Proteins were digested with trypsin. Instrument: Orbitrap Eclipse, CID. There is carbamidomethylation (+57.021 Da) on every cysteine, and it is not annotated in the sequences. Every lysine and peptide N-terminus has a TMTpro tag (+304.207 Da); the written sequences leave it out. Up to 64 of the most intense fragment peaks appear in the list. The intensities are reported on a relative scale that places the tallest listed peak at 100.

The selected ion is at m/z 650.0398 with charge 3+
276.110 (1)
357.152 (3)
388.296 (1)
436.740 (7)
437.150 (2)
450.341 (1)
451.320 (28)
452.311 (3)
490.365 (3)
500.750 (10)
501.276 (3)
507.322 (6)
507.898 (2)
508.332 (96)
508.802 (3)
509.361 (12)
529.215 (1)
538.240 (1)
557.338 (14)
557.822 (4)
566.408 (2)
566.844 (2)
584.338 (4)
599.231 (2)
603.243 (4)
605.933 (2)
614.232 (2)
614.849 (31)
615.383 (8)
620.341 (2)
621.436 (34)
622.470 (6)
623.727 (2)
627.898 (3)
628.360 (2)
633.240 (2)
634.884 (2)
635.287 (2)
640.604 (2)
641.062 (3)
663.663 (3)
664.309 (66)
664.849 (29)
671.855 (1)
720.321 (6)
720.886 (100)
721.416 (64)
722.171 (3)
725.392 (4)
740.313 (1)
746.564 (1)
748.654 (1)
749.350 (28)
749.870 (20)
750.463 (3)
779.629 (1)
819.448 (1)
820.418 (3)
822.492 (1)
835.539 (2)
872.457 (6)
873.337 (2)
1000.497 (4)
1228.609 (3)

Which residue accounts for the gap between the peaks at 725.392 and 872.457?
A difference of 147.065 is observed; it matches phenylalanine (F), residue mass 147.068.

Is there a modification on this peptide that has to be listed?
Negative.

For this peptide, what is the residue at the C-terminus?
Lysine, i.e. K.

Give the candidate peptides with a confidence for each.
YADAFQLDVLGK [almost certain]

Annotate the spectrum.
y2 = 508.332 | y3 = 621.436 | y1 = 451.320 | b5 = 872.457 | b4 = 725.392 | b6 = 1000.497 | b8 = 1228.609 | y5 = 835.539

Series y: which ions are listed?
y1, y2, y3 and y5.

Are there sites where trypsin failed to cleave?
Count: 0.

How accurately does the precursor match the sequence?
Since the calculated m/z is 650.0394, the error works out to +0.7 ppm.